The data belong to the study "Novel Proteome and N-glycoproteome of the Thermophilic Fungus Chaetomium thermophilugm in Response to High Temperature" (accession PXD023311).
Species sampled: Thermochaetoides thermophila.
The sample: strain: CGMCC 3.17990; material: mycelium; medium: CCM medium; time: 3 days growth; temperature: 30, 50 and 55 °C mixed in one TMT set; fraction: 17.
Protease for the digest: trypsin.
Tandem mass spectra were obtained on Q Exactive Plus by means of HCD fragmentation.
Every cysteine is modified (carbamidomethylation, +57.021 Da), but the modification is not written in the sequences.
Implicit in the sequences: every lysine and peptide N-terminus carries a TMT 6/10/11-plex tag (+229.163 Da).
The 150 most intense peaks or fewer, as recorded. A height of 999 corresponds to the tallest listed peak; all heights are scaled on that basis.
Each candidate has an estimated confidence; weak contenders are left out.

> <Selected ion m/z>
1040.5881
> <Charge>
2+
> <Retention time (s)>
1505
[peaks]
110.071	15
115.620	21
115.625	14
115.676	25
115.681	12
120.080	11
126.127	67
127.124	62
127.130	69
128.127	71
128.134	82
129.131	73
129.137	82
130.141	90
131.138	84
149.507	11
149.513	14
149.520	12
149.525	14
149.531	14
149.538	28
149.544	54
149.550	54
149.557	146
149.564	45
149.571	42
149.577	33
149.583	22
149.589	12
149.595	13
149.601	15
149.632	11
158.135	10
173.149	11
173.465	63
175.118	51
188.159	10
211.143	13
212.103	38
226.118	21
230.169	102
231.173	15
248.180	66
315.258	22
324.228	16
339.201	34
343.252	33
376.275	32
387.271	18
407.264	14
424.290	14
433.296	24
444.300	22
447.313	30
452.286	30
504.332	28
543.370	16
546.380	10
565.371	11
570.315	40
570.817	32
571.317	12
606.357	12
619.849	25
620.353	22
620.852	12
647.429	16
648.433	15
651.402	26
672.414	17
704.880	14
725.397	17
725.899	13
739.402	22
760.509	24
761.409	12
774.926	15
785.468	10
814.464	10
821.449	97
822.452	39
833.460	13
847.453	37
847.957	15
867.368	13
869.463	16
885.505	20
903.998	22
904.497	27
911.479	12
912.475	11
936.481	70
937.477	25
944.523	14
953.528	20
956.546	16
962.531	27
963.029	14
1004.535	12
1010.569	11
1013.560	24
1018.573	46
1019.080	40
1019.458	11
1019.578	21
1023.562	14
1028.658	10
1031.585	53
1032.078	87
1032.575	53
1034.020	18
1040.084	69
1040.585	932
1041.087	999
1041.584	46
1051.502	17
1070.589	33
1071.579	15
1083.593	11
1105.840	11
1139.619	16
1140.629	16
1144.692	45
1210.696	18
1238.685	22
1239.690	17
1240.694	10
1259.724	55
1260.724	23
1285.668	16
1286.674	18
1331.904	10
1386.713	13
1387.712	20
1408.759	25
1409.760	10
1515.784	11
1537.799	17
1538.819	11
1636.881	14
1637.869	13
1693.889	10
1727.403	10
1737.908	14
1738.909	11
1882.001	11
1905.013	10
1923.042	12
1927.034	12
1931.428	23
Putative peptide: LTVEKDDTFGELVR
Probability: 0.99
Other contenders: none
Elemental formula: C87[13C]8H156N20[15N]2O29
Monoisotopic mass: 2079.1618 Da
Matched intensity: 63%
Bond coverage: 10 of 13
Source protein: Nuclear protein localization protein 4 (CTHT_0009420, G0S0B4)
Ions assigned: 120.080 = F immonium; 126.127 = reporter; 127.124 = reporter; 127.130 = reporter; 128.127 = reporter; 128.134 = reporter; 129.131 = reporter; 129.137 = reporter; 130.141 = reporter; 131.138 = reporter; 175.118 = y1; 230.169 = whole tag; 231.173 = whole tag iso1; 315.258 = a1; 343.252 = b1; 387.271 = y3; 444.300 = b2; 543.370 = b3; 672.414 = b4; 704.880 = y10++; 821.449 = y7; 822.452 = y7 iso1; 847.453 = b11++; 847.957 = b11++ iso1; 869.463 = y13++; 903.998 = b12++; 904.497 = b12++ iso1; 936.481 = y8; 937.477 = y8 iso1; 944.523 = b13-H2O++; 953.528 = b13++; 1031.585 = precursor-H2O++; 1032.078 = precursor-NH3++; 1032.575 = precursor-NH3++ iso1; 1040.585 = precursor++; 1041.087 = precursor++ iso1; 1041.584 = precursor++ iso2; 1051.502 = y9; 1144.692 = b6; 1259.724 = b7; 1260.724 = b7 iso1; 1408.759 = y10; 1409.760 = y10 iso1; 1537.799 = y11; 1636.881 = y12; 1693.889 = b11; 1737.908 = y13; 1738.909 = y13 iso1